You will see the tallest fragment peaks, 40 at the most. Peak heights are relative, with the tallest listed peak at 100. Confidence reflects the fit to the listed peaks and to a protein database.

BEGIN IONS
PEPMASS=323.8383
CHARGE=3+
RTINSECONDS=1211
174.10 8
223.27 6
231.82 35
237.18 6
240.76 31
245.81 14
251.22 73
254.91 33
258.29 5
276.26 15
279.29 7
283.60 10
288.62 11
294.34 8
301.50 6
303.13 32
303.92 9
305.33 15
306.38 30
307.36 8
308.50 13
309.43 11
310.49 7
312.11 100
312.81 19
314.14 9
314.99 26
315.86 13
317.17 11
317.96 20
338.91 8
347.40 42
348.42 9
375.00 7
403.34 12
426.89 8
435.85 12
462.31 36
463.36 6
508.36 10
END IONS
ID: VH(cam)LTDAEK
Assignment confidence: 45%
Lower-ranked matches: (cam)-VHLTDAEK (5%)
Positional isomers that this scan does not fully resolve.
Observed mass: 968.493 Da
Assigned peaks under the best match:
231.82: y4++
254.91: b4++
258.29: y2-H2O
276.26: y2
294.34: b2
312.11: b5++
338.91: y6++ or b6-H2O++
347.40: y3
435.85: y7++
462.31: y4
463.36: y4 isotope
508.36: b4

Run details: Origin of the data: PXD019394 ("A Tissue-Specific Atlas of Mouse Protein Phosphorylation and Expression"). In terms of species, the sample is from Mus musculus. Part of a tissue atlas of mouse protein expression and phosphorylation across nine tissues. These runs hold brain protein expression profiled by GeLC-MS, with 12 gel slices, and testis phosphoproteome profiled by SCX fractionation and IMAC enrichment, with 12 fractions each injected twice. Conditions of this sample: run type: fraction series; material: brain; extract: whole proteome, in-gel tryptic digest; fraction: 12. For digestion, trypsin was used. The fragmentation method was CID, and the measurements were made on LTQ Orbitrap. Fragment masses are of low resolution, good to about 0.5 m/z.